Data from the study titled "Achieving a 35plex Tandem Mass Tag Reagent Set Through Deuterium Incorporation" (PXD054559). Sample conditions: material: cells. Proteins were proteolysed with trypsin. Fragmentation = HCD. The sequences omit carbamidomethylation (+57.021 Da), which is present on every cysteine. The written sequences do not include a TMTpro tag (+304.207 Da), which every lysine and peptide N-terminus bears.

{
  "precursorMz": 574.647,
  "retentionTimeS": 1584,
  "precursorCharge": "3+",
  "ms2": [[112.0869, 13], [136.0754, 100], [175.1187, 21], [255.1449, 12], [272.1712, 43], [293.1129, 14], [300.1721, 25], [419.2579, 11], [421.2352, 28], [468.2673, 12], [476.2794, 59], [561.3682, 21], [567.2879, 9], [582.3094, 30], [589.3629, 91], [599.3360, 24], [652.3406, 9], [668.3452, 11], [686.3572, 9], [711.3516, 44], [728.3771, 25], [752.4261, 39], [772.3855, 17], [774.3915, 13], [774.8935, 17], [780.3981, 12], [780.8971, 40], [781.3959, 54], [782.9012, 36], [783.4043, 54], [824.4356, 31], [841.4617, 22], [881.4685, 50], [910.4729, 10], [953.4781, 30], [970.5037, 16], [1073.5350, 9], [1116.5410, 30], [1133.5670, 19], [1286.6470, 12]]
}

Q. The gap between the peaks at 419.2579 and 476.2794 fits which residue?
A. Peak-to-peak difference 57.0215; matches glycine (G), residue mass 57.0215.

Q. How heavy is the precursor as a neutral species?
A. Applying (m/z − 1.00728) × 3 yields 1720.919 Da.

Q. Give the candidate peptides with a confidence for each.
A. NGLYEIENGRPR (confidence 99%)

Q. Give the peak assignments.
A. 112.0869 immonium R-17; 136.0754 immonium Y; 175.1187 y1; 255.1449 y2-17; 272.1712 y2; 293.1129 int YE; 300.1721 y5^2; 419.2579 b1; 421.2352 y7^2; 468.2673 y4-17; 476.2794 b2; 561.3682 a3; 567.2879 y9^2; 582.3094 y5-17; 589.3629 b3; 599.3360 y5; 652.3406 y11^2; 711.3516 y6-17; 728.3771 y6; 752.4261 b4; 824.4356 y7-17; 841.4617 y7; 881.4685 b5; 953.4781 y8-17; 970.5037 y8; 1116.5410 y9-17; 1133.5670 y9; 1286.6470 y11-17

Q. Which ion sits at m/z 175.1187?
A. m/z 175.1187 is identified as y1, representing the last residue (R), charge 1+.

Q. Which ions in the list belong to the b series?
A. b1, b2, b3, b4 and b5.